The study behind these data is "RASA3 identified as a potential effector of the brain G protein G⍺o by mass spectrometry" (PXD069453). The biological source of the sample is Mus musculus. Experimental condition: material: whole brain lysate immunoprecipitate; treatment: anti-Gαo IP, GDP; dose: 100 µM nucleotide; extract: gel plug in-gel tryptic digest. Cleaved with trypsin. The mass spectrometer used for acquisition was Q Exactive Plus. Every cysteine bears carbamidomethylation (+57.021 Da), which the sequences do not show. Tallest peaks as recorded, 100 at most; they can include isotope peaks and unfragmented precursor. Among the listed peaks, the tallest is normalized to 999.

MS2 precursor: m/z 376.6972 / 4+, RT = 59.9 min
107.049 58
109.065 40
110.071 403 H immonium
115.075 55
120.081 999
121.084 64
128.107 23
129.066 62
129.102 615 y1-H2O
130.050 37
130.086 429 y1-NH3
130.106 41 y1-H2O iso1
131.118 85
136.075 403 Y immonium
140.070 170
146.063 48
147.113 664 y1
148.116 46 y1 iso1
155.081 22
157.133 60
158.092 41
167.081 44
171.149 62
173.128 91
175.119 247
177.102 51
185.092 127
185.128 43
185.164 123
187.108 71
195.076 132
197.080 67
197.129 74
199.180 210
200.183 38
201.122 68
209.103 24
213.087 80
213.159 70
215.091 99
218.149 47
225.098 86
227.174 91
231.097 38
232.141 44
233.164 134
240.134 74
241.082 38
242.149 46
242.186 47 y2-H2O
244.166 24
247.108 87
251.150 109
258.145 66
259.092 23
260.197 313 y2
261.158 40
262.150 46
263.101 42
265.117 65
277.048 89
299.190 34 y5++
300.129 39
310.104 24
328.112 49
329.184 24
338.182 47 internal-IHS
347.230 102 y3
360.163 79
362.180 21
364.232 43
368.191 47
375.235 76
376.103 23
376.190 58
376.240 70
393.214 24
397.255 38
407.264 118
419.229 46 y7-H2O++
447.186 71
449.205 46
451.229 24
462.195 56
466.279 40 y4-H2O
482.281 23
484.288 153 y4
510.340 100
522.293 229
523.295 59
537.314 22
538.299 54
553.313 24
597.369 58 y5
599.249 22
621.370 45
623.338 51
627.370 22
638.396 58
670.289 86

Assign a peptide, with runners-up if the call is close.
VKEYEEEIHSLK [confident, 99%]